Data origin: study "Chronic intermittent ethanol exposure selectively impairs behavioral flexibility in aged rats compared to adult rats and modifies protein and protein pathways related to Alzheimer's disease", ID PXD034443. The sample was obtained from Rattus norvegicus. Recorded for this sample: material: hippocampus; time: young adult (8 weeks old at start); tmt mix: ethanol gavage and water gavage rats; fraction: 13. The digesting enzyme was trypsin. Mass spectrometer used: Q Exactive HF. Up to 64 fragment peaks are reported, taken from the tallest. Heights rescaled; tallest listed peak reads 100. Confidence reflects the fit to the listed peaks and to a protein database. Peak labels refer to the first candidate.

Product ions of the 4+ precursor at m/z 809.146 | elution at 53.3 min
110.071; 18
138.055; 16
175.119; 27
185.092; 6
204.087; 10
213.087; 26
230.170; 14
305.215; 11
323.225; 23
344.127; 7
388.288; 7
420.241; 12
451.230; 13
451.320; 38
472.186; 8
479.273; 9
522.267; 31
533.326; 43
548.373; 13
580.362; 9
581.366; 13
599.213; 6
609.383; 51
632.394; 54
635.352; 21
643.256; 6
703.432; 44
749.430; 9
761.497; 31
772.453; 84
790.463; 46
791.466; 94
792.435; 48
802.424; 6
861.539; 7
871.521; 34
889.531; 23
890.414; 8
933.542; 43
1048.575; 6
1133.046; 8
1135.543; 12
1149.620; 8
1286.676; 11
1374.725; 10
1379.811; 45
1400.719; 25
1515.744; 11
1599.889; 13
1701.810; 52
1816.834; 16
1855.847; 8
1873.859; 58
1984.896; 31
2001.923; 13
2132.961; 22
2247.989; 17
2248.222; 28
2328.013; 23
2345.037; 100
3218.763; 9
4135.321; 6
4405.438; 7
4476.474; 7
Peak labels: [(110.071, "H immonium"), (175.119, "y1"), (185.092, "int PD-CO"), (213.087, "int PD"), (305.215, "tag ion"), (344.127, "int PDM"), (420.241, "b1"), (472.186, "int PDMQ"), (533.326, "b2"), (632.394, "b3"), (703.432, "b4"), (761.497, "y4"), (772.453, "b5-H2O"), (790.463, "b5"), (861.539, "a6"), (871.521, "b6-H2O"), (889.531, "b6"), (933.542, "y6"), (1048.575, "y7"), (1149.620, "y8"), (1286.676, "y9"), (1400.719, "y10"), (1515.744, "y11"), (1701.810, "y13"), (1816.834, "y14"), (1855.847, "y15-H2O"), (1873.859, "y15"), (1984.896, "y16-NH3"), (2001.923, "y16"), (2132.961, "y17"), (2247.989, "y18"), (2328.013, "y19-NH3"), (2345.037, "y19")]
Candidate peptides:
* (+304.21)-DLVASVPDMQGDGEDNHTDGDK(+304.21)GPR	99%
Modified residues: a TMTpro tag on the N-terminus and a TMTpro tag on K22